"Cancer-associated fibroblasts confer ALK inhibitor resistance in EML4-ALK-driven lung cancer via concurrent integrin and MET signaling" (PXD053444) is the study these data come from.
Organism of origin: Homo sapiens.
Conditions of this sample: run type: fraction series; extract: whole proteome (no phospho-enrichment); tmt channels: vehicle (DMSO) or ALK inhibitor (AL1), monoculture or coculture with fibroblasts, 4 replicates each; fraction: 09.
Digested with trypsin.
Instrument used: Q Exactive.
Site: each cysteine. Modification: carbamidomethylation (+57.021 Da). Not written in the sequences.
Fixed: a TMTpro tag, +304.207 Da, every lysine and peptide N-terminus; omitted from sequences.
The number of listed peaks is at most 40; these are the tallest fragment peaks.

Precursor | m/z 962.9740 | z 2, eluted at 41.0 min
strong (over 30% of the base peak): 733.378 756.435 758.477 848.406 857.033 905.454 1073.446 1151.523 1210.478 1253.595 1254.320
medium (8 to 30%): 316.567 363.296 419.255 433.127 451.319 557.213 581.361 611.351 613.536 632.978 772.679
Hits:
1. NEGQDATMYCK - 99%
PTMs: only the fixed ones; Chemical formula: C68[13C]14H131N17[15N]4O27S2; Theoretical neutral mass: 1923.9316 Da; Error: +1.0 ppm; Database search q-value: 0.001; Organism: Homo sapiens; Residues whose order the peaks leave open: E2-Q4, A6-T7
Peak assignments: 1151.523 (b8+); 848.406 (b5+); 905.454 (y4+); 733.378 (b4+); 611.351 (y2+); 419.255 (b1+); 451.319 (y1+)